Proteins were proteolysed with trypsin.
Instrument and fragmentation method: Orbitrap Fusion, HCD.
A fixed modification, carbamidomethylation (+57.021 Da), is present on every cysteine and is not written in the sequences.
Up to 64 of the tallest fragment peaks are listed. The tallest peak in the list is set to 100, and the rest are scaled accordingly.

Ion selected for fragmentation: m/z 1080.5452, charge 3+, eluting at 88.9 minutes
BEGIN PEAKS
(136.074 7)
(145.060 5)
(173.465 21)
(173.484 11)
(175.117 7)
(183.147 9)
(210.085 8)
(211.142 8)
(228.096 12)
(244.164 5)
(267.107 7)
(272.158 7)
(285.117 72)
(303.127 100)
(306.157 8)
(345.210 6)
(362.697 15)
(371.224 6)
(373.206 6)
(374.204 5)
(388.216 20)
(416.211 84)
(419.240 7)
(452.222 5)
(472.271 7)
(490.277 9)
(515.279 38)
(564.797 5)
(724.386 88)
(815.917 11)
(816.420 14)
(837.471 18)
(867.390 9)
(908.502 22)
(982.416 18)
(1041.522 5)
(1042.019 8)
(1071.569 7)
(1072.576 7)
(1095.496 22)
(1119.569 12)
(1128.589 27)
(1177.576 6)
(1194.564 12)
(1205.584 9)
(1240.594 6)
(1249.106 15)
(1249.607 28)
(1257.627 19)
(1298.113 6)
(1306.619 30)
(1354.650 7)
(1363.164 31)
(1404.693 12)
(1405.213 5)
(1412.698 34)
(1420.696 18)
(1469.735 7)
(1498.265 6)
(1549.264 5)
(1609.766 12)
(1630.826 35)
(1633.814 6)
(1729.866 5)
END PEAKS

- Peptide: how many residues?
  Length: 30 residues.

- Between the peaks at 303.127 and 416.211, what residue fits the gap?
  The peaks are 113.084 apart, matching leucine or isoleucine (L/I) with residue mass 113.084.

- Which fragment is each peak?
  175.117 -> y1 +R; 306.157 -> y2 +M; 419.240 -> y3 +I; 490.277 -> y4 +A; 724.386 -> y6 +PH; 362.697 -> y6²⁺; 837.471 -> y7 +L; 908.502 -> y8 +A; 1071.569 -> y9 +Y; 1128.589 -> y10 +G; 564.797 -> y10²⁺; 1257.627 -> y11 +E; 1420.696 -> y12 +Y; 1630.826 -> y14 +PI; 815.917 -> y14²⁺; 1041.522 -> y18²⁺; 1119.569 -> y20²⁺ +GV; 1205.584 -> y22²⁺ +GD; 1249.106 -> y23²⁺ +S; 1306.619 -> y24²⁺ +D; 1363.164 -> y25²⁺ +L; 1412.698 -> y26²⁺ +V; 145.060 -> b1 +[+43.0058]-T; 303.127 -> b3 +TG; 416.211 -> b4 +I; 515.279 -> b5 +V; 1609.766 -> b16; 1240.594 -> y11-NH3; 1298.113 -> y24-NH3²⁺; 1354.650 -> y25-NH3²⁺; 228.096 -> b2-H2O; 285.117 -> b3-H2O; 1249.607 -> b24-H2O²⁺; 388.216 -> a4; 183.147 -> internal-PI-CO; 211.142 -> internal-PI; 272.158 -> internal-TGI; 371.224 -> internal-TGIV; 374.204 -> internal-PIY; 452.222 -> internal-VTHN; 136.074 -> imm Y; 816.420 -> y14²⁺+i; 1042.019 -> y18²⁺+i; 1072.576 -> y9+i

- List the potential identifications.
  [+43.0058]-TTGIVLDSGDGVTHNVPIYEGYALPHAIMR (prob. 90%)